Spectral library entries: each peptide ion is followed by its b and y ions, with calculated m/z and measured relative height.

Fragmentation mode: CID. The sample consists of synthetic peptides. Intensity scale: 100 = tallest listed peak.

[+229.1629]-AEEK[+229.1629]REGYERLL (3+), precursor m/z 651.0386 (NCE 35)
301.207[6] <b1>
401.287[15] <y3>
430.250[15] <b2>
458.779[2] <b4 2+>
518.283[4] <y8 2+>
530.330[2] <y4>
536.829[12] <b5 2+>
559.292[42] <b3>
601.351[22] <b6 2+>
629.861[15] <b7 2+>
693.393[2] <y5>
696.912[100] <y9 2+>
711.393[5] <b8 2+>
750.414[14] <y6>
761.433[27] <y10 2+>
775.914[44] <b9 2+>
825.954[6] <y11 2+>
853.965[4] <b10 2+>
879.457[14] <y7>
916.550[6] <b4>
1072.651[2] <b5>

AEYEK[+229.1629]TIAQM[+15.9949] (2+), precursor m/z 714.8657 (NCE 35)
294.112[8] <y2>
365.149[34] <y3>
476.253[5] <b6 2+>
478.233[10] <y4>
493.193[2] <b4>
533.294[9] <y7 2+>
568.313[19] <b8 2+>
579.281[16] <y5>
614.826[15] <y8 2+>
632.343[36] <b9 2+>
679.347[20] <y9 2+>
850.451[13] <b5>
936.539[9] <y6>
951.498[15] <b6>
1064.583[100] <b7>
1065.581[32] <y7>
1135.620[47] <b8>
1228.645[2] <y8>
1263.678[11] <b9>

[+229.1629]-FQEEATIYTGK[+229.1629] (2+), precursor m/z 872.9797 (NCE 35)
376.276[13] <y1>
377.239[25] <b1>
433.297[33] <y2>
505.297[30] <b2>
534.345[43] <y3>
634.340[43] <b3>
697.408[100] <y4>
763.382[68] <b4>
810.492[41] <y5>
834.419[45] <b5>
911.540[45] <y6>
935.467[48] <b6>
982.577[57] <y7>
1048.551[43] <b7>
1111.620[42] <y8>
1211.615[35] <b8>
1240.662[25] <y9>
1312.662[12] <b9>
1368.721[21] <y10>
1369.684[13] <b10>

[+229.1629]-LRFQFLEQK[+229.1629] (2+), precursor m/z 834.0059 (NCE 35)
343.254[7] <b1>
376.276[32] <y1>
447.268[1] <y5 2+>
461.279[1] <b5 2+>
499.355[16] <b2>
504.334[79] <y2>
517.821[2] <b6 2+>
582.342[8] <b7 2+>
633.377[29] <y3>
646.424[15] <b3>
662.882[11] <y8 2+>
746.461[43] <y4>
774.482[15] <b4>
893.529[32] <y5>
921.551[10] <b5>
1021.588[11] <y6>
1034.635[22] <b6>
1163.677[100] <b7>
1168.656[42] <y7>
1291.736[30] <b8>
1324.757[5] <y8>